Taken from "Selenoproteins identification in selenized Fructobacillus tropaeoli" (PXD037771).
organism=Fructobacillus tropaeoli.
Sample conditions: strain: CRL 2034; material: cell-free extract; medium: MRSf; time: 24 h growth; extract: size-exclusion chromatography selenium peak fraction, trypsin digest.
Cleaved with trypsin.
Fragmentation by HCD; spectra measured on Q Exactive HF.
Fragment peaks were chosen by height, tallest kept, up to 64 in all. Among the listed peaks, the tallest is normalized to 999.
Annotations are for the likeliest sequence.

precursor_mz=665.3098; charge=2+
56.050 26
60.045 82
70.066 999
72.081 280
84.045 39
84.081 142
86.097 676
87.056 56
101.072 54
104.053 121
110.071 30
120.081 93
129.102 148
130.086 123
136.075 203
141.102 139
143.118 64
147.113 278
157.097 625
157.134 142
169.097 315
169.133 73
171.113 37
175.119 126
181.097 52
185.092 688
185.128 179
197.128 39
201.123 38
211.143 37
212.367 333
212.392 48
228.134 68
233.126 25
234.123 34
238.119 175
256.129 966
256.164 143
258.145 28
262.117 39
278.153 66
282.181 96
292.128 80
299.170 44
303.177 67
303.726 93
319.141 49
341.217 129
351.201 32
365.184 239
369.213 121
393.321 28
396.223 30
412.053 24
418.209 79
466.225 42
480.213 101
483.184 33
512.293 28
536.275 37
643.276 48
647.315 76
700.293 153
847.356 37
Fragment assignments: [(147.113, "y(1) +K"), (278.153, "y(2) +M"), (365.184, "y(3) +S"), (480.213, "y(4) +N[Deamidated]"), (643.276, "y(5) +Y"), (700.293, "y(6) +G"), (847.356, "y(7) +F"), (185.092, "b(2) +SP"), (256.129, "b(3) +A"), (369.213, "b(4) +L"), (129.102, "y(1)-H2O"), (130.086, "y(1)-NH3"), (238.119, "b(3)-H2O"), (351.201, "b(4)-H2O"), (466.225, "b(5)-NH3"), (60.045, "a(1)"), (157.097, "a(2)"), (228.134, "a(3)"), (341.217, "a(4)"), (141.102, "internal PA-CO"), (157.134, "internal AL-CO"), (169.097, "internal PA"), (185.128, "internal AL"), (234.123, "internal NF-CO"), (262.117, "internal NF"), (282.181, "internal PAL"), (299.170, "internal ALN"), (319.141, "internal NFG"), (396.223, "internal PALN"), (483.184, "internal FGYN[Deamidated]"), (70.066, "immonium P"), (84.081, "immonium K-NH3"), (86.097, "immonium L/I"), (87.056, "immonium N"), (104.053, "immonium M"), (120.081, "immonium F"), (136.075, "immonium Y")]
Best candidate: SPALNFGYN[Deamidated]SMK
Conf.: 0.99
Elemental formula: C59H88N14O19S; Theoretical neutral mass: 1328.6071 Da; Precursor mass error: -1.5 ppm; Protein: Small ribosomal subunit protein uS12 (rpsL, A0A3F3HBP2); Location: 21-32; Measured neutral mass: 1328.605 Da